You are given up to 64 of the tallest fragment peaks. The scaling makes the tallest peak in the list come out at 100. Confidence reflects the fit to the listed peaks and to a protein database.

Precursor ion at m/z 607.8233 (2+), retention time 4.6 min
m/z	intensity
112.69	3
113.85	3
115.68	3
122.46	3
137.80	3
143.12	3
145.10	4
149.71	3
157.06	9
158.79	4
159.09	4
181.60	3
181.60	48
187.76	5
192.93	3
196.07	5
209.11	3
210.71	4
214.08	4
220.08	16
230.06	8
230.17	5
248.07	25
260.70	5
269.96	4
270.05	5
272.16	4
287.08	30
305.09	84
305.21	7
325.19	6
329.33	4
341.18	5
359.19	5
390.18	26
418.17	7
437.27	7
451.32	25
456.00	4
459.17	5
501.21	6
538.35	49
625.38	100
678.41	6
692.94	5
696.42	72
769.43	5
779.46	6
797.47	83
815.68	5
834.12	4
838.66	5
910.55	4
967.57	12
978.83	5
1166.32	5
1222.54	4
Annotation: a2 220.08, b2-H2O 230.06, b2 248.07, int(GLT) 272.16, b3-H2O 287.08, b3 305.09, whole tag 305.21, int(SGLT) 359.19, a4 390.18, b4 418.17, y1 451.32, b5-H2O 501.21, y2 538.35, y3 625.38, y4-H2O 678.41, y4 696.42, y5-H2O 779.46, y5 797.47, y6 910.55, y7 967.57
What it could be:
1) C[Carbamidomethyl]SGLTASSK[TMTpro] | 0.99
PTMs: carbamidomethylation on C1 and a TMTpro tag on K9 | Chemical formula: C43[13C]7H88N12[15N]2O18S | Monoisotopic mass: 1213.6297 Da | Precursor error: +1.9 ppm | Explained intensity: 74% | Bond coverage: 7 of 8 | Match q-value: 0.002

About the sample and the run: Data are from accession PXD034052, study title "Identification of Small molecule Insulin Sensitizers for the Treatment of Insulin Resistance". The sample was prepared from Mus musculus. The sample: multiplex: pooled TMTpro-16plex channels of mixed experimental conditions. Cleavage enzyme: trypsin. Tandem mass spectra were obtained on Orbitrap Eclipse by means of HCD fragmentation.